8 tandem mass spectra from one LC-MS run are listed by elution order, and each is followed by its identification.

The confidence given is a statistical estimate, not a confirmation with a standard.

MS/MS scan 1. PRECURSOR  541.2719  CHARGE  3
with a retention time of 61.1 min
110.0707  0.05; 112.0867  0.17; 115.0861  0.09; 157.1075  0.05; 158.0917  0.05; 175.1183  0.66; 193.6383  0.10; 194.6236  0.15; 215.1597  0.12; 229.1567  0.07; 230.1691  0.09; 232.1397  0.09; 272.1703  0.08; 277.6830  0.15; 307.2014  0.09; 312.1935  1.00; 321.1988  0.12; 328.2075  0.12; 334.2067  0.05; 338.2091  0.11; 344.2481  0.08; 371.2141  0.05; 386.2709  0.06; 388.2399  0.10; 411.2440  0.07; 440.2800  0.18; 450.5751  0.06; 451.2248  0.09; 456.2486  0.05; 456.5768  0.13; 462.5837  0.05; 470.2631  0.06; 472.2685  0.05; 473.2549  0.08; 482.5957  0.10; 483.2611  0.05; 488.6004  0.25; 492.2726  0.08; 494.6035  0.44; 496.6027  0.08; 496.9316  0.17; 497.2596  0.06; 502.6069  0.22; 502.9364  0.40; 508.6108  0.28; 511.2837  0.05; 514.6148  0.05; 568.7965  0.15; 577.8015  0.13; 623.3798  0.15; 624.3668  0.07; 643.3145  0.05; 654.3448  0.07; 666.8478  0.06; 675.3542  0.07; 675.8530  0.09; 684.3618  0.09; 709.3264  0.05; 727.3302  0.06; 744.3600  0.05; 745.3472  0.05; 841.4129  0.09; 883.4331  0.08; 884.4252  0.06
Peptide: (+229.16)-RAPS(+79.97)PTAEDGRR
Match probability: 0.95
Next best: n/a
Cleavages seen: 6 of 11
Measured neutral mass: 1620.794 Da
Stretches of unproven order: P5-D9, G10-R11
Peak labels:
  112.0867 immonium R-17
  157.1075 y1-18
  158.0917 y1-17
  175.1183 y1
  193.6383 b1^2+
  194.6236 y3^2+
  229.1567 b2^2+
  230.1691 tag ion
  277.6830 b3^2+
  312.1935 b4-98^2+
  371.2141 y3-17
  386.2709 b1
  388.2399 y3
  411.2440 b6-98^2+
  440.2800 b2-17
  451.2248 y8^2+
  508.6108 precursor-98^3+
  511.2837 b8-98^2+
  568.7965 b9-98^2+
  623.3798 b4-98
  675.3542 b11-98^2+
  675.8530 b11-98^2+ isotope
  883.4331 y8-18
  884.4252 y8-17

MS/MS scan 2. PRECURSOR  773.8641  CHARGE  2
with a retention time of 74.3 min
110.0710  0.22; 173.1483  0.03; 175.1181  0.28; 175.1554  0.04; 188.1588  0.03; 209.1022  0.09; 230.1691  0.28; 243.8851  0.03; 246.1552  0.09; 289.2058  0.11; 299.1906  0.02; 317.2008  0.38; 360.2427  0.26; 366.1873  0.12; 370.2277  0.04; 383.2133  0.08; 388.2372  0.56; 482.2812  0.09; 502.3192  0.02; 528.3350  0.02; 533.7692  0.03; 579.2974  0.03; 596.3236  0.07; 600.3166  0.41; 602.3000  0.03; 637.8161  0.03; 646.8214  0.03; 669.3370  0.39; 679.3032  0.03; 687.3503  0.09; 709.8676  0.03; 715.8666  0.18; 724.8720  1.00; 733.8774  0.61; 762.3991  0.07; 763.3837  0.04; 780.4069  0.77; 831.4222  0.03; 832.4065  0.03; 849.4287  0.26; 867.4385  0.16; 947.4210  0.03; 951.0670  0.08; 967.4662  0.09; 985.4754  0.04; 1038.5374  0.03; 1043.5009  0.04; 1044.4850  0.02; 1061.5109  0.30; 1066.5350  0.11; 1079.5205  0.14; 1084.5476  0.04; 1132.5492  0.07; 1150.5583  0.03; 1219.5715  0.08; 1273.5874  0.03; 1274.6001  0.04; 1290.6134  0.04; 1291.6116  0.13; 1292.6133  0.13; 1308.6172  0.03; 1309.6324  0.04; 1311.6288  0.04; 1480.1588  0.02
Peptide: (+229.16)-SAPDS(+79.97)PSNVHAR
Match probability: 0.98
Next best: n/a
Cleavages seen: 9 of 11
Measured neutral mass: 1545.714 Da
Stretches of unproven order: P3-D4, P6-S7
Peak labels:
  110.0710 immonium H
  175.1181 y1
  209.1022 internal-HA
  230.1691 tag ion
  246.1552 y2
  289.2058 a1
  317.2008 b1
  360.2427 a2
  366.1873 y3-17
  370.2277 b2-18
  383.2133 y3
  388.2372 b2
  482.2812 y4
  579.2974 y5-17
  596.3236 y5
  600.3166 b4
  602.3000 b10-98^2+
  637.8161 b11-98^2+
  669.3370 b5-98
  724.8720 precursor-98^2+
  762.3991 y7-18
  763.3837 y7-17
  780.4069 y7
  849.4287 y8-98
  967.4662 b8-98
  1061.5109 y10-98
  1066.5350 b9-98
  1132.5492 y11-98

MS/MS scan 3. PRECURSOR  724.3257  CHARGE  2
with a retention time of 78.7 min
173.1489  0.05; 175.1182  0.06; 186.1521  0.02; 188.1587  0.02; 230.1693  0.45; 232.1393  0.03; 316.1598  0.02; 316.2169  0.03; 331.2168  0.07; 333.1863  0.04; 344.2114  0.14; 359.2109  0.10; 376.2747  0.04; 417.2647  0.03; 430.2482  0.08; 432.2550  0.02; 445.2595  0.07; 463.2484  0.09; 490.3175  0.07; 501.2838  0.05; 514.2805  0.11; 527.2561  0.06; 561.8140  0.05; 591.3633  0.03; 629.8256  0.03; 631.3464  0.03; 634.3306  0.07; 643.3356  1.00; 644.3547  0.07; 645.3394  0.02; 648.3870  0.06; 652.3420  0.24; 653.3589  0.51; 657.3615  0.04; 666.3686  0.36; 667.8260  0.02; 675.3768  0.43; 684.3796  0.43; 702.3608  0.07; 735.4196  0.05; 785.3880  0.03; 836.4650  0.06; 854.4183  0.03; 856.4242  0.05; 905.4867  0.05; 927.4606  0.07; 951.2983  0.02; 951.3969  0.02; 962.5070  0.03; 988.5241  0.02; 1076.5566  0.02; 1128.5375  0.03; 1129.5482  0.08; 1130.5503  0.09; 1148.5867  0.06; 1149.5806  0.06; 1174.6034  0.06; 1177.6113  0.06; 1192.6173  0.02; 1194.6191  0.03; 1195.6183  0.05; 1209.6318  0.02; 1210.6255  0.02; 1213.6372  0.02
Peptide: (+229.16)-EAAGSGM(+15.99)S(+79.97)VTGR
Match probability: 0.85
Next best: n/a
Cleavages seen: 9 of 11
Measured neutral mass: 1446.637 Da
Stretches of unproven order: G4-S5, M7-S8
Peak labels:
  175.1182 y1
  230.1693 tag ion
  232.1393 y2
  316.1598 y3-17
  331.2168 a1
  333.1863 y3
  359.2109 b1
  430.2482 b2
  432.2550 y4
  501.2838 b3
  645.3394 b5
  702.3608 b6

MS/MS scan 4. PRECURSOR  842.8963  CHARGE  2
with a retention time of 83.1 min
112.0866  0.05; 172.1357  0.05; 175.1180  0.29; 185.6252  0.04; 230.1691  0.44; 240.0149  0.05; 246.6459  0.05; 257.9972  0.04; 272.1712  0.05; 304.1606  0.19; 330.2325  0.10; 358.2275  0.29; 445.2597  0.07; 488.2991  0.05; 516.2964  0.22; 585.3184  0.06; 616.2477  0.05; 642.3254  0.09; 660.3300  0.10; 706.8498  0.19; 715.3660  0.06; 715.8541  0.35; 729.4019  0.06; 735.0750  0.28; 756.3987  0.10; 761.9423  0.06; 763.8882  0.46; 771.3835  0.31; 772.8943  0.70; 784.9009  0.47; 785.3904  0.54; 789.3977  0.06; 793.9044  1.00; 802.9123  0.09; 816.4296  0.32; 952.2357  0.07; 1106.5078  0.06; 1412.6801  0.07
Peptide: (+229.16)-QSAS(+79.97)ADGGRLEER
Match probability: 0.99
Next best: n/a
Cleavages seen: 6 of 12
Measured neutral mass: 1683.778 Da
Stretches of unproven order: S4-D6, G7-E11
Peak labels:
  112.0866 immonium R-17
  175.1180 y1
  230.1691 tag ion
  304.1606 y2
  330.2325 a1
  358.2275 b1
  445.2597 b2
  488.2991 a3
  516.2964 b3
  585.3184 b4-98
  642.3254 b11-98^2+
  706.8498 b12-98^2+
  771.3835 b6-98
  793.9044 precursor-98^2+
  816.4296 y7
  1412.6801 b12-98

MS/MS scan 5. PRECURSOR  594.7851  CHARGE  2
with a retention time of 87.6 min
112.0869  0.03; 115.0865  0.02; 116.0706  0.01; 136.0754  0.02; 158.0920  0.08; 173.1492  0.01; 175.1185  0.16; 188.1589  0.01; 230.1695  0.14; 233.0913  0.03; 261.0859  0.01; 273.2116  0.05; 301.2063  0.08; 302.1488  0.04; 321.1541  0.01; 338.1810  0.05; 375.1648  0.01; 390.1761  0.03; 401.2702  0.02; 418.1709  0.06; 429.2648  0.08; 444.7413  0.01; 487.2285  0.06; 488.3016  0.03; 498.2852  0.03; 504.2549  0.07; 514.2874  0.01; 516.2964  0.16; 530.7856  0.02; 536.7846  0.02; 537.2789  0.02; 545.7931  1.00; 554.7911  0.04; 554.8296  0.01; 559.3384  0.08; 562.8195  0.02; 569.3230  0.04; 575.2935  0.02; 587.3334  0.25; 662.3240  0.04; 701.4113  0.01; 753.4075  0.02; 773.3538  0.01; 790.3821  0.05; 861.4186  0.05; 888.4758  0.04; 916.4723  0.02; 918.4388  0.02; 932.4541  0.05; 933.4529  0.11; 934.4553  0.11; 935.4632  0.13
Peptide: (+229.16)-AQSAPS(+79.97)YR
Match probability: 0.99
Next best: n/a
Cleavages seen: 6 of 7
Measured neutral mass: 1187.556 Da
Stretches of unproven order: P5-S6
Peak labels:
  112.0869 immonium R-17
  136.0754 immonium Y
  158.0920 y1-17
  175.1185 y1
  230.1695 tag ion
  273.2116 a1
  301.2063 b1
  321.1541 y2-17
  338.1810 y2
  401.2702 a2
  429.2648 b2
  488.3016 a3
  498.2852 b3-18
  504.2549 y4-98
  516.2964 b3
  545.7931 precursor-98^2+
  559.3384 a4
  569.3230 b4-18
  575.2935 y5-98
  587.3334 b4
  662.3240 y6-98
  753.4075 b6-98
  790.3821 y7-98
  916.4723 b7-98

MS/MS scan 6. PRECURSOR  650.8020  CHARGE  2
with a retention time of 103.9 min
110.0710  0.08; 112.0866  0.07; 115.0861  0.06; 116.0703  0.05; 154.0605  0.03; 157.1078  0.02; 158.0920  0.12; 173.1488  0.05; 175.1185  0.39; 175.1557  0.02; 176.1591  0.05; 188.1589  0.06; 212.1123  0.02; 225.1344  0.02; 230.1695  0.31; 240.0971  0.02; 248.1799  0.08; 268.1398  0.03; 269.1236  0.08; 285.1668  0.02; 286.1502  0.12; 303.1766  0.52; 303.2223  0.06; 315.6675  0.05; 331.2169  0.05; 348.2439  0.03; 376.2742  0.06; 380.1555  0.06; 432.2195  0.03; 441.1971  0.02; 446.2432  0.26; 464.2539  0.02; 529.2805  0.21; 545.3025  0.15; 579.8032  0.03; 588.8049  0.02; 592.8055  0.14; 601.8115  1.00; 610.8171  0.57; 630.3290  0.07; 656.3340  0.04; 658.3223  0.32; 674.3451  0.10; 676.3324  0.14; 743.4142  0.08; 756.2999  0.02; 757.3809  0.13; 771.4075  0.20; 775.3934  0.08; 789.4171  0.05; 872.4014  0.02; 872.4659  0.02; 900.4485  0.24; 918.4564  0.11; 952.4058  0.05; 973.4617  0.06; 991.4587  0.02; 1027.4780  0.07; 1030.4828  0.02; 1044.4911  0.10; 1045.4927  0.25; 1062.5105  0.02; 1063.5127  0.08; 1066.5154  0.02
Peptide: (+229.16)-TDT(+79.97)ELEQR
Match probability: 0.99
Next best: n/a
Cleavages seen: 7 of 7
Measured neutral mass: 1299.589 Da
Stretches of unproven order: none
Peak labels:
  112.0866 immonium R-17
  157.1078 y1-18
  158.0920 y1-17
  175.1185 y1
  230.1695 tag ion
  285.1668 y2-18
  286.1502 y2-17
  303.1766 y2
  303.2223 a1
  331.2169 b1
  432.2195 y3
  446.2432 b2
  529.2805 b3-98
  545.3025 y4
  601.8115 precursor-98^2+
  656.3340 y5-18
  658.3223 b4-98
  674.3451 y5
  756.2999 b4
  757.3809 y6-98
  771.4075 b5-98
  872.4014 y7-98
  900.4485 b6-98

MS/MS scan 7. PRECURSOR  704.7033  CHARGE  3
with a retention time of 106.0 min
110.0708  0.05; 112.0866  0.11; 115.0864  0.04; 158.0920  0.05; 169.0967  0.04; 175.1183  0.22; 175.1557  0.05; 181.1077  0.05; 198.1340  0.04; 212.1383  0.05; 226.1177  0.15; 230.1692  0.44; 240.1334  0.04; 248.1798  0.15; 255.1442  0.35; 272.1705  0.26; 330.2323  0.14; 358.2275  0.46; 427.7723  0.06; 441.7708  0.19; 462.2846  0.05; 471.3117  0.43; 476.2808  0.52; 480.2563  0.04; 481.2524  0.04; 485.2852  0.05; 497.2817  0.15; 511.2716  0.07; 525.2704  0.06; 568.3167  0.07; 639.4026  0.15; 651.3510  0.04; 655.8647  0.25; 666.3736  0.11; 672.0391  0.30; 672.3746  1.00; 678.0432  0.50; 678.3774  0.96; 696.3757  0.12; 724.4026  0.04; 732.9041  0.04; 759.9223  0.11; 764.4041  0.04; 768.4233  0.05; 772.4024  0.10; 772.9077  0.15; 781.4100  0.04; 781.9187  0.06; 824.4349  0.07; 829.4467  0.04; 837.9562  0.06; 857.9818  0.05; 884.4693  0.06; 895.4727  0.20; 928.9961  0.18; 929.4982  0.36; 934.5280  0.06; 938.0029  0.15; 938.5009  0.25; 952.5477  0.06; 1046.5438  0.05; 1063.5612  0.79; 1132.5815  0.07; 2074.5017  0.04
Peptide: (+229.16)-QLPASRS(+79.97)PAAQQAPQPR
Match probability: 0.99
Next best: n/a
Cleavages seen: 12 of 16
Measured neutral mass: 2111.088 Da
Stretches of unproven order: P3-A4, S5-R6, P8-A9, P14-Q15
Peak labels:
  112.0866 immonium R-17
  158.0920 y1-17
  169.0967 internal-PA
  175.1183 y1
  226.1177 internal-PQ
  230.1692 tag ion
  240.1334 internal-PAA
  255.1442 y2-17
  272.1705 y2
  330.2323 a1
  358.2275 b1
  441.7708 b6^2+
  471.3117 b2
  476.2808 b7-98^2+
  480.2563 y4-17
  497.2817 y4
  525.2704 b7^2+
  568.3167 y5
  639.4026 b4
  672.0391 precursor-98^3+
  696.3757 y6
  772.4024 y15-98^2+
  772.9077 y15-98^2+ isotope
  824.4349 y7
  895.4727 y8
  1046.5438 y10-17
  1063.5612 y10
  1132.5815 y11-98

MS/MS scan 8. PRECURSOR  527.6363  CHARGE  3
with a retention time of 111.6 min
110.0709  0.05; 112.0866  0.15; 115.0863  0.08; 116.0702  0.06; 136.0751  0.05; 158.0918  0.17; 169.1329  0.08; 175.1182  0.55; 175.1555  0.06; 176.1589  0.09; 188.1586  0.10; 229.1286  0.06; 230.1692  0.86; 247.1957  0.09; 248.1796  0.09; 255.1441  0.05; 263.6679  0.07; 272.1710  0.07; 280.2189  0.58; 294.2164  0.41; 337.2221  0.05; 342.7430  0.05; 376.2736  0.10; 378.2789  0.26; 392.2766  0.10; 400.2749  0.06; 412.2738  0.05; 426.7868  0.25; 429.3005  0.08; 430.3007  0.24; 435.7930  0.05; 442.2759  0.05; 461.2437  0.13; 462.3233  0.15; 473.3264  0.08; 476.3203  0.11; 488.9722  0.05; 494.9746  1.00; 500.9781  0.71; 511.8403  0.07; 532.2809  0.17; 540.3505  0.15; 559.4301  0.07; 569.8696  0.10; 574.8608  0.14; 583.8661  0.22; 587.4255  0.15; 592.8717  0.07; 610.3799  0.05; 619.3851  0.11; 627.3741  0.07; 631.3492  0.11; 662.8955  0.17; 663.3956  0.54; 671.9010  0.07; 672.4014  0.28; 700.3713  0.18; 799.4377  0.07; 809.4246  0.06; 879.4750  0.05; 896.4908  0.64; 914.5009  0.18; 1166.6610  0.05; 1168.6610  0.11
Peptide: (+229.16)-K(+229.16)PVS(+79.97)VAGSAAR
Match probability: 0.99
Next best: n/a
Cleavages seen: 7 of 10
Measured neutral mass: 1579.887 Da
Stretches of unproven order: G7-A10
Peak labels:
  112.0866 immonium R-17
  158.0918 y1-17
  175.1182 y1
  229.1286 y2-17
  230.1692 tag ion
  294.2164 b1^2+
  342.7430 b2^2+
  392.2766 b3^2+
  426.7868 b4-98^2+
  461.2437 y5
  476.3203 b5-98^2+
  494.9746 precursor-98^3+
  511.8403 b6-98^2+
  532.2809 y6
  540.3505 b7-98^2+
  559.4301 a1
  583.8661 b8-98^2+
  587.4255 b1
  619.3851 b9-98^2+
  631.3492 y7
  700.3713 y8-98
  799.4377 y9-98
  896.4908 y10-98

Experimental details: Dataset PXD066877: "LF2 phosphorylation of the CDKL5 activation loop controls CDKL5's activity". The sample was obtained from Chlamydomonas reinhardtii. Flagella proteins separated by SDS-PAGE, in-gel trypsin digestion, TMT 6-plex labelling, high-pH reversed-phase fractionation (8 fractions) or Fe-NTA phosphopeptide enrichment; nanoLC C18 on Q Exactive Plus or Orbitrap Fusion. Conditions of this sample: method: TMT 6-plex, Q Exactive Plus. Digest: trypsin. Tandem mass spectra were obtained by HCD.